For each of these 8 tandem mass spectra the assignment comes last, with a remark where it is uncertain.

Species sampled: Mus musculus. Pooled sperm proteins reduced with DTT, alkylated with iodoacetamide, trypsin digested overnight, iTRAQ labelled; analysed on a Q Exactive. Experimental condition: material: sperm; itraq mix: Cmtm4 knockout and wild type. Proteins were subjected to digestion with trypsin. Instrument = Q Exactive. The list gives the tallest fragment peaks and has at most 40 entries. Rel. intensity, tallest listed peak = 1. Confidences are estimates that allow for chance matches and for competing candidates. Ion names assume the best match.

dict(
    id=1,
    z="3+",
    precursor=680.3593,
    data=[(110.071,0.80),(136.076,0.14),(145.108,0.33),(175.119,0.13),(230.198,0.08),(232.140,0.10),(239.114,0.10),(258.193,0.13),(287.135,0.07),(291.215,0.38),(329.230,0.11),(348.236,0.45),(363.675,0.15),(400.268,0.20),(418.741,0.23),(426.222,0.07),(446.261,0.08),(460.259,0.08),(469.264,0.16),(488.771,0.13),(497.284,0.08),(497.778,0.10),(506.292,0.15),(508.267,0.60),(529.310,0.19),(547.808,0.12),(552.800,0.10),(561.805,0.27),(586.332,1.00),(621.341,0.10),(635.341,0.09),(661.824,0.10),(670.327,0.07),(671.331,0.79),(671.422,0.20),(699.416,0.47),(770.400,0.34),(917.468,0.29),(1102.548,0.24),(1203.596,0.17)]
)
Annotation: 110.071 = Imm-H; 136.076 = Imm-Y; 145.108 = cleaved tag; 230.198 = a1; 239.114 = internal HT; 258.193 = b1; 287.135 = internal TGQ; 291.215 = y1; 329.230 = b2; 348.236 = y2; 400.268 = b3; 418.741 = b7 2+; 460.259 = b8-H2O 2+; 469.264 = b8 2+; 488.771 = b9-H2O 2+; 497.778 = b9 2+; 508.267 = y3; 529.310 = b4; 552.800 = b10-H2O 2+; 561.805 = b10 2+; 586.332 = b5; 635.341 = b11 2+; 661.824 = y10-H2O 2+; 671.331 = y4; 671.422 = a6; 699.416 = b6; 770.400 = y5; 917.468 = y6; 1102.548 = y8; 1203.596 = y9
Top hit: (itraq4)-IAAEGIHTGQFVYC(cam)GK(itraq4), probability 99%

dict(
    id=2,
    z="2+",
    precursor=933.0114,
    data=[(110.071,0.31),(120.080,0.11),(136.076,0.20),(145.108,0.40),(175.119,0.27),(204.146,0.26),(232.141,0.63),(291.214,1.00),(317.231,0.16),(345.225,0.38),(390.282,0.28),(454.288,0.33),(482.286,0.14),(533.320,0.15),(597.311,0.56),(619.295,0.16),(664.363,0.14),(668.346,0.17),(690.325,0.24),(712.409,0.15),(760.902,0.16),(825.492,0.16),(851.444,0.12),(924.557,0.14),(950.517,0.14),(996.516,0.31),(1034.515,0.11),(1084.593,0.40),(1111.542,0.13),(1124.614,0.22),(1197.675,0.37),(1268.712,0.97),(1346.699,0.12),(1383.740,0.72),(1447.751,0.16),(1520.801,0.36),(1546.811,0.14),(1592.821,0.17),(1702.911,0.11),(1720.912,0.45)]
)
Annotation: no ion series assigned
Top hit: no reliable match

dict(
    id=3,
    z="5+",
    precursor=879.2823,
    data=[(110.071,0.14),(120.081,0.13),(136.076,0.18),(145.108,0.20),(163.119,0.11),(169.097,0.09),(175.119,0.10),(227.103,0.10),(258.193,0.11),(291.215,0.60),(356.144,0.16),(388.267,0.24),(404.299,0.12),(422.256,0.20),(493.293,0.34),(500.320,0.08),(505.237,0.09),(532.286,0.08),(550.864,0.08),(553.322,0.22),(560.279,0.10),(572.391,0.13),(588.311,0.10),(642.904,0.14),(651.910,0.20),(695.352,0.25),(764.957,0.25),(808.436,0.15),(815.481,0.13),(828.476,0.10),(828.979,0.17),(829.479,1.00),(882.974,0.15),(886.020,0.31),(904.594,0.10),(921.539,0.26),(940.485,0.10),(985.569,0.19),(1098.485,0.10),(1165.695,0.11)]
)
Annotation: 145.108 = cleaved tag; 227.103 = internal PE; 291.215 = y1; 356.144 = internal PEE; 422.256 = y2; 493.293 = y3; 550.864 = b6 2+; 553.322 = b11 3+; 560.279 = internal N(deam)GDK(itraq4); 642.904 = b8-H2O 2+; 651.910 = b8 2+; 695.352 = y5; 764.957 = b10 2+; 808.436 = y6; 829.479 = b11 2+; 882.974 = y14 2+; 886.020 = b12 2+; 904.594 = b4; 921.539 = b13 2+; 940.485 = y15 2+; 985.569 = b14 2+
Top hit: (itraq4)-K(itraq4)QSK(itraq4)PVTTPEEIAQVATISAN(deam)GDK(itraq4)DIGNIISDAMK(itraq4) picked at isotope +1, probability 85%

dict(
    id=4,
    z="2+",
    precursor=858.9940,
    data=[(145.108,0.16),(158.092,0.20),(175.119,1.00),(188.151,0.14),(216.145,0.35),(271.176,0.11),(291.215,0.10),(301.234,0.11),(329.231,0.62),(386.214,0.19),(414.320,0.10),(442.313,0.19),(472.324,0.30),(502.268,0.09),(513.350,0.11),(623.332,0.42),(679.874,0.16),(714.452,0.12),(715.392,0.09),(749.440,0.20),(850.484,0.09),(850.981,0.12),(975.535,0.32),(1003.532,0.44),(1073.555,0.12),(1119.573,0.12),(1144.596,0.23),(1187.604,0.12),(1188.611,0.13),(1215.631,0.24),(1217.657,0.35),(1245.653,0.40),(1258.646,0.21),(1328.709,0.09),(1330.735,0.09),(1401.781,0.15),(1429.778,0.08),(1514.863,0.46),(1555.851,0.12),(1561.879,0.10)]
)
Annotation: 145.108 = cleaved tag; 158.092 = y1-NH3; 175.119 = y1; 188.151 = a1; 216.145 = b1; 271.176 = y2-NH3; 301.234 = a2; 329.231 = b2; 414.320 = a3; 442.313 = b3; 472.324 = y4; 513.350 = b4; 714.452 = y6; 850.484 = prec-NH3 2+; 850.981 = prec-NH3 2+ M+1; 975.535 = a10; 1003.532 = b10; 1073.555 = y10-NH3; 1187.604 = y12-NH3; 1188.611 = y12-NH3 M+1; 1217.657 = a12; 1245.653 = b12; 1258.646 = y13-NH3; 1401.781 = a14; 1429.778 = b14
Top hit: (itraq4)-ALIAGGGAPEIELALR, carrying a sodium ion in place of a proton (+21.982 Da) at an undetermined site, probability 90%

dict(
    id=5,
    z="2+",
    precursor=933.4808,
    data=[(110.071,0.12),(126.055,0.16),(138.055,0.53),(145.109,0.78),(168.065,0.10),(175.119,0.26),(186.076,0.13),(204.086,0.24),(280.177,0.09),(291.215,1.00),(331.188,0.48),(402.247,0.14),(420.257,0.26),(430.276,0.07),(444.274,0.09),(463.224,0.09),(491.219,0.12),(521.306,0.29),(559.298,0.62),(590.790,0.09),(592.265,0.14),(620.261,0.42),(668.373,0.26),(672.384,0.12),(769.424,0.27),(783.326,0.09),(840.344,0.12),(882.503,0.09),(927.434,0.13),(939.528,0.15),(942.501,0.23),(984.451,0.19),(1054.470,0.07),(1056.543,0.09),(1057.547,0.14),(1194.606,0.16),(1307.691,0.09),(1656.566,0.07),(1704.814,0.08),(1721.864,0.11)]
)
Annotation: 110.071 = Imm-H; 145.109 = cleaved tag; 175.119 = y1; 331.188 = b1; 430.276 = y4; 444.274 = b2; 559.298 = b3; 672.384 = b4; 942.501 = y9; 1057.547 = y10; 1194.606 = y11; 1307.691 = y12
Top hit: (itraq4)-WIDIHN(deam)PATNEVVGR, probability 25%; or (itraq4)-WIDIHNPATNEVVGR picked at isotope +1, probability 5%

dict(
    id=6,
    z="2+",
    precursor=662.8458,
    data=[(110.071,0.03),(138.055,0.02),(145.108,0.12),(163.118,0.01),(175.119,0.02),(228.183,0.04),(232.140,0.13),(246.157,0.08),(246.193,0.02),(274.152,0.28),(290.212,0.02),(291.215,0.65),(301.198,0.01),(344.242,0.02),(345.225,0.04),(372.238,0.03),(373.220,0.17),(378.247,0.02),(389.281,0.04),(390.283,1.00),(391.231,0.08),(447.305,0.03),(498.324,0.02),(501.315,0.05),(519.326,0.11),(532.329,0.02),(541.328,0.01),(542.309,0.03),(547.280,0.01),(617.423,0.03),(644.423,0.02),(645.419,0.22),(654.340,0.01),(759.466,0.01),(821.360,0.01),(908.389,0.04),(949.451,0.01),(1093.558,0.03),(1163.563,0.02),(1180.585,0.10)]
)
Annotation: 145.108 = cleaved tag; 175.119 = y1; 232.140 = y2; 547.280 = b7 2+; 654.340 = prec-NH3 2+; 821.360 = y7; 908.389 = y8; 1093.558 = b7
Top hit: (itraq4)-K(itraq4)SSVC(cam)QN(deam)GR, probability 60%

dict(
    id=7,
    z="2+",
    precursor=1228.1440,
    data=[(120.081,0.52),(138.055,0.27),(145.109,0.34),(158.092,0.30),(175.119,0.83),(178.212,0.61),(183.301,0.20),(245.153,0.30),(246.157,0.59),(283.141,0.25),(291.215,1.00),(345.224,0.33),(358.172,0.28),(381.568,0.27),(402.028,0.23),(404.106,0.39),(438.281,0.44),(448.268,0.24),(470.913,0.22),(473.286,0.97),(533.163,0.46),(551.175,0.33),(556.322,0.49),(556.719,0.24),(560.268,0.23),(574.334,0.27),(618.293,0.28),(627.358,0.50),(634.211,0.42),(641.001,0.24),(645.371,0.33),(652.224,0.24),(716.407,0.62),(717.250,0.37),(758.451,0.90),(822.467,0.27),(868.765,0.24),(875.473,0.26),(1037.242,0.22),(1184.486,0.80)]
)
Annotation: 120.081 = Imm-F; 145.109 = cleaved tag; 246.157 = b1; 291.215 = y1; 345.224 = b2; 358.172 = internal SAAQ; 438.281 = y2; 473.286 = b3; 556.322 = b4-H2O; 574.334 = b4; 627.358 = b5-H2O; 645.371 = b5; 716.407 = b6; 822.467 = y6
Top hit: (itraq4)-TVQTAAANAASTAATSAAQNAFK(itraq4) picked at isotope +1, probability 85%

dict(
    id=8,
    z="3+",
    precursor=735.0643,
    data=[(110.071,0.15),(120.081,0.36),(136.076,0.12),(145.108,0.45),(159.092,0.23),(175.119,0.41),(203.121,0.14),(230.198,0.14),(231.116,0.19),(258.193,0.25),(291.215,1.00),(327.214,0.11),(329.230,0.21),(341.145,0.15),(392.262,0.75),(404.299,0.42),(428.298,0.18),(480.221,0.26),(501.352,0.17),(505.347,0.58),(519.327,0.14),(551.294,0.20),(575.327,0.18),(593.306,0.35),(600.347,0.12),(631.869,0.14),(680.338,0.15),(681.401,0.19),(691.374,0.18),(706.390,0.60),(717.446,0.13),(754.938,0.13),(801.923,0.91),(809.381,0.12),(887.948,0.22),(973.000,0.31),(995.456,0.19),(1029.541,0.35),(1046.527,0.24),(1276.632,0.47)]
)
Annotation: 120.081 = Imm-F; 145.108 = cleaved tag; 159.092 = Imm-W; 175.119 = y1; 230.198 = a1; 258.193 = b1; 327.214 = internal GLR; 329.230 = b2; 428.298 = b3; 551.294 = y4; 600.347 = b5; 680.338 = y5; 801.923 = y13 2+; 809.381 = y6; 887.948 = y15 2+; 973.000 = y17 2+; 995.456 = y7; 1276.632 = y10
Top hit: (itraq4)-LAVGN(deam)GLRPAIWEEFTQR picked at isotope +1, probability 90%